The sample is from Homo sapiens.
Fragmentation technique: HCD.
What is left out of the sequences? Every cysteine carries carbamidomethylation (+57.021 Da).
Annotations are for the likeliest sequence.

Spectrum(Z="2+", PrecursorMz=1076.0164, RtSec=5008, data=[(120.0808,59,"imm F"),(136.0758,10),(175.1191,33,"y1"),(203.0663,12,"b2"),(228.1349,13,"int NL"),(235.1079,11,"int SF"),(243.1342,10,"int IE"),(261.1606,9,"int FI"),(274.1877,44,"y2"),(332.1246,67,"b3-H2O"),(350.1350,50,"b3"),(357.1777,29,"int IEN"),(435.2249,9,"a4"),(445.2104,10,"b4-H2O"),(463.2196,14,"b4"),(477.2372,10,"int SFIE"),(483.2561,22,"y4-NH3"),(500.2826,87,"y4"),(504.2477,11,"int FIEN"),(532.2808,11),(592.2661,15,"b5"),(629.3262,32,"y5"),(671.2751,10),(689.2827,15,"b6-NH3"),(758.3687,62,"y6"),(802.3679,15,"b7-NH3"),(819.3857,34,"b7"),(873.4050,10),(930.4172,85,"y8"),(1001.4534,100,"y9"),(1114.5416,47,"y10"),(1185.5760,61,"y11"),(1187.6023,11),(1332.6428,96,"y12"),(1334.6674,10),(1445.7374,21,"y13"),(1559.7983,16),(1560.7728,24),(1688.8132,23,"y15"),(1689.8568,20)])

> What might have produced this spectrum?
* DSFIENLFALAGDEEPEVR, probability 0.99

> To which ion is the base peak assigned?
m/z 1001.4534 is identified as y9, representing the last 9 residues (AGDEEPEVR), charge 1+.

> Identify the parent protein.
Transportin-1 (TNPO1, Q92973), residues 222 to 240.

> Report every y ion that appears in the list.
y1, y2, y4, y5, y6, y8, y9, y10, y11, y12, y13 and y15.